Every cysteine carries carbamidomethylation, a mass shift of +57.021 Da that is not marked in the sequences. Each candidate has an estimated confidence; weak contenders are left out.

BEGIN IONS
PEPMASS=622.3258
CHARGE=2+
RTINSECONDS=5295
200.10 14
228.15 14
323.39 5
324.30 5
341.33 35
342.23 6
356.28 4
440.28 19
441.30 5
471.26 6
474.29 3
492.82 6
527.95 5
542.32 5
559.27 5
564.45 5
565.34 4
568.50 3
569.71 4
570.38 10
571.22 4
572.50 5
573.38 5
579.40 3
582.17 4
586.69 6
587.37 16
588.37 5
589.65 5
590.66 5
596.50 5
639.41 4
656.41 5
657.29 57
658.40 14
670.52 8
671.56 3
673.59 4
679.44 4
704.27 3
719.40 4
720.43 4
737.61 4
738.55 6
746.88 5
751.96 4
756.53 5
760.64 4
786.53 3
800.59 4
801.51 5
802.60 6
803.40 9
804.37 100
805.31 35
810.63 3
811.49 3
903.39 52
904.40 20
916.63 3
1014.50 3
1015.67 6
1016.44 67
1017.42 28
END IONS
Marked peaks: a2 = 200.10; b2 = 228.15; b3-NH3 = 324.30; b3 = 341.33; y4 = 356.28; b4 = 440.28; b4+i = 441.30; y5 = 471.26; a5 = 559.27; b5-NH3 = 570.38; b5-NH3+i = 571.22; y6-H2O = 582.17; b5 = 587.37; b5+i = 588.37; y7 = 657.29; y7+i = 658.40; y8 = 804.37; y8+i = 805.31; y9 = 903.39; y9+i = 904.40; b10-H2O = 1014.50; y10 = 1016.44; y10+i = 1017.42
Match: NILVFGEDGSGK[Label:13C(6)15N(2)] (0.99)
Modified residues: a heavy SILAC label on K12 | Elemental formula: C48[13C]6H86N12[15N]2O19 | Error: +2.8 ppm | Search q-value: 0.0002 | Protein match: Cytoplasmic dynein 1 light intermediate chain 2 (DYNC1LI2, O43237) | Stretches of unproven order: N1-I2, G6-E7, G9-K12

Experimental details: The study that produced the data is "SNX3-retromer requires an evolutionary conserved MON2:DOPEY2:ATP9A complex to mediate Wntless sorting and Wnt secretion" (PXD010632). The analysed material came from Homo sapiens. Recorded for this sample: strain: RPE-1; material: cell lysate; extract: GFP nanotrap immunoprecipitation; silac channels: GFP (light), GFP-SNX3 (medium), GFP-SNX12 (heavy). The protein sample was treated with trypsin for digestion. Instrument: LTQ Orbitrap Velos; fragmentation: CID. Fragments were measured at unit resolution, so match them within 0.5 m/z.